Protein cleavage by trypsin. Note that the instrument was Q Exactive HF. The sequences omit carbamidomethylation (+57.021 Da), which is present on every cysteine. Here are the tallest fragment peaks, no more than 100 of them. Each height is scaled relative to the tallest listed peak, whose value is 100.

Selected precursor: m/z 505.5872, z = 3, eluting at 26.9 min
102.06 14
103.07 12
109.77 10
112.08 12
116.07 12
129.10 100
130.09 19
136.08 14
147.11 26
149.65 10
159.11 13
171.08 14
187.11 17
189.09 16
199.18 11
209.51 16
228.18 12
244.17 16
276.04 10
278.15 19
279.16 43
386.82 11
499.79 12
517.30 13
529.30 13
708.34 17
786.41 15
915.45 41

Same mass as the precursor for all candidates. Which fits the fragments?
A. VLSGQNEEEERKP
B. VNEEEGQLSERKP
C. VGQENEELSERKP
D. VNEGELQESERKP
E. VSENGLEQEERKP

Choose E, VSENGLEQEERKP. Matching the b and y ions to the spectrum gives 4 for A, 4 for B, 4 for C, 4 for D and 7 for E.

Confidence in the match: firm, 99%
Identified fragments:
mz,ion
915.45,y7
708.34,y12++
187.11,b2
244.17,y2
786.41,y6
102.06,immonium E
159.11,a2
529.30,y4
116.07,y1